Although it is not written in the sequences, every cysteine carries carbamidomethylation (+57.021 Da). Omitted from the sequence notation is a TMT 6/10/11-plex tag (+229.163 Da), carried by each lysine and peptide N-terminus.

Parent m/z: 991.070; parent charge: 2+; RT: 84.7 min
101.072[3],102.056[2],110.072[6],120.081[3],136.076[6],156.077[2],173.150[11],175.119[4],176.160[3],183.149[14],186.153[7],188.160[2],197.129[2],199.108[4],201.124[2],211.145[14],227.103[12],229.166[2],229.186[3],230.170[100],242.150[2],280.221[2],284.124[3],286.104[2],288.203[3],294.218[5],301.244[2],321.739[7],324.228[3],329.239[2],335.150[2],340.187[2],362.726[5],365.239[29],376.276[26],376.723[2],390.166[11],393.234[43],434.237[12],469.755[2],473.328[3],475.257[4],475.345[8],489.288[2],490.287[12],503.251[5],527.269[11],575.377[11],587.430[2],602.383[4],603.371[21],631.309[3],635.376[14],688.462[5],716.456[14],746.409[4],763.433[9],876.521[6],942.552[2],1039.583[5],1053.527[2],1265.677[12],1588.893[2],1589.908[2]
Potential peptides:
1. YPILPEYLQCVK (confident)
Modifications: only the fixed ones
Molecular formula: C88[13C]8H151N17[15N]2O23S
Matched intensity: 77%
Source protein: Ovalbumin (SERPINB14, P01012)
Location: 112-123
Observed mass: 1980.125 Da
Peak annotations: imm. Q at 101.072, imm. E at 102.056, imm. Y at 136.076, int(PI-CO) at 183.149, int(PE-CO) at 199.108, int(PI) at 211.145, int(PE) at 227.103, intact tag at 230.170, int(LQ) at 242.150, int(PIL) at 324.228, int(LPE) at 340.187, a1 at 365.239, y1 at 376.276, int(PEY) at 390.166, b1 at 393.234, y2 at 475.345, b2 at 490.287, int(LPEY) at 503.251, a3 at 575.377, b3 at 603.371, int(PEYLQ) at 631.309, y3 at 635.376, a4 at 688.462, b4 at 716.456, y4-NH3 at 746.409, y4 at 763.433, y5 at 876.521, b6 at 942.552, y6 at 1039.583, y8 at 1265.677, y11 at 1588.893, y11 isotope at 1589.908

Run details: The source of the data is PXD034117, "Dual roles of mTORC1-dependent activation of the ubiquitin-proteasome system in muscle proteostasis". Organism: Mus musculus. Conditions of this sample: material: skeletal muscle. The proteins were cleaved with trypsin. Run on Q Exactive HF.